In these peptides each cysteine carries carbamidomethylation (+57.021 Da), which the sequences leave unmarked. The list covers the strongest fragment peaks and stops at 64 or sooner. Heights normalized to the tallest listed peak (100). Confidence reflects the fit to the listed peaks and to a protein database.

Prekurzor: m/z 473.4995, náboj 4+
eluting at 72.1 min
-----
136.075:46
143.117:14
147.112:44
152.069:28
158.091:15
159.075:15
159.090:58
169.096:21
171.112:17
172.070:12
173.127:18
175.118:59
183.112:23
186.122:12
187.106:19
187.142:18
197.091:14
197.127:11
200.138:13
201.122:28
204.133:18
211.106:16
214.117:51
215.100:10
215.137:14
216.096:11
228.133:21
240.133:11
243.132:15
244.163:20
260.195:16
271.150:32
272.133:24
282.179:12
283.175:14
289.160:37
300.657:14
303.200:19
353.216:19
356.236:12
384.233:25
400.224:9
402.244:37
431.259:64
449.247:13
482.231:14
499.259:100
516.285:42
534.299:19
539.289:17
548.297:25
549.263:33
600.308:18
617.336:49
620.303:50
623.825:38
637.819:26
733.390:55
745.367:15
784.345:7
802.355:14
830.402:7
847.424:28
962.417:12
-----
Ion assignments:
* 136.075 = imm(Y)
* 158.091 = y1-NH3
* 175.118 = y1
* 271.150 = b2
* 272.133 = y2-NH3
* 289.160 = y2
* 300.657 = y5-NH3^2+
* 356.236 = a3
* 384.233 = b3
* 402.244 = y3
* 449.247 = b7^2+
* 482.231 = b4-NH3
* 499.259 = b4
* 516.285 = y4
* 600.308 = y5-NH3
* 617.336 = y5
* 637.819 = b10^2+
* 745.367 = b12^2+
Leading candidate: RNLDIERP(ox)TYTNLNR, probability 60%
Precursor neutral mass: 1889.969 Da

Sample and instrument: organism=Mus musculus. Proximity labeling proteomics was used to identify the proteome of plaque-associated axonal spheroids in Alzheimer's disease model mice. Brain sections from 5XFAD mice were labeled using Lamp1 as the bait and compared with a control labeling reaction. Experimental condition: treatment: proximity labeling with Lamp1 bait. Proteins were subjected to digestion with trypsin. Note that the data were acquired on Q Exactive with HCD fragmentation.